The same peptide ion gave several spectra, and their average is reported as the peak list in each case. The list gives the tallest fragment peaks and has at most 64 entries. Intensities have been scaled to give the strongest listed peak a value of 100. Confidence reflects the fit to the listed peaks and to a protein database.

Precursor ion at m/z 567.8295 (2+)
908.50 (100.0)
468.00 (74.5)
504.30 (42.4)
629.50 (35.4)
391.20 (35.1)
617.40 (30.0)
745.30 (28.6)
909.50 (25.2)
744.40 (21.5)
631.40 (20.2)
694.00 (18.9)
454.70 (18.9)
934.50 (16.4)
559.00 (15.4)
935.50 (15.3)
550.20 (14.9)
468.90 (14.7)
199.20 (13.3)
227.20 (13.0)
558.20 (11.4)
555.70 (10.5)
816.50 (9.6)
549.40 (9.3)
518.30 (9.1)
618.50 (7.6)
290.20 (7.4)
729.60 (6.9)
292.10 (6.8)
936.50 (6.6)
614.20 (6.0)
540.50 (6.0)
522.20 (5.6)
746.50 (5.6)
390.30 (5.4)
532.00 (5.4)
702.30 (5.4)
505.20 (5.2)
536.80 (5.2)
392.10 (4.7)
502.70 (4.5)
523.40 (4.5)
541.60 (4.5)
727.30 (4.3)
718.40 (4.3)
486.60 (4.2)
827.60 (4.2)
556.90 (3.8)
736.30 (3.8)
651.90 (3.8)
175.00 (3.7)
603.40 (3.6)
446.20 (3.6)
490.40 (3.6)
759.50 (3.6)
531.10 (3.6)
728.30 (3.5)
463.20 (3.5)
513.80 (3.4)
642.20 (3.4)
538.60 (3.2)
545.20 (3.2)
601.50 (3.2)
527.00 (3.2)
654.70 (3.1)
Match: IIYQILTDR
Probability: 99%
Formula: C52H87N13O15
Matched intensity: 53%
From protein: Alpha-amylase 3 (aah3, Q9Y7S9)
Location: 31-39
Assignments: y7 = 908.50 | y4 = 504.30 | y3 = 391.20 | y5 = 617.40 | y6 = 745.30 | y7 M+1 = 909.50 | b6 = 744.40 | b5 = 631.40 | y7++ = 454.70 | prec-H2O++ = 559.00 | a2 = 199.20 | b2 = 227.20 | b4 = 518.30 | y5 M+1 = 618.50 | y2 = 290.20 | b3 = 390.30 | y4 M+1 = 505.20 | y3 M+1 = 392.10 | b7-H2O = 827.60 | y1 = 175.00 | a5 = 603.40

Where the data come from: The sample under study is from Schizosaccharomyces pombe. Fragment ions were generated by CID. MS2 resolution: low (0.5 m/z tolerance).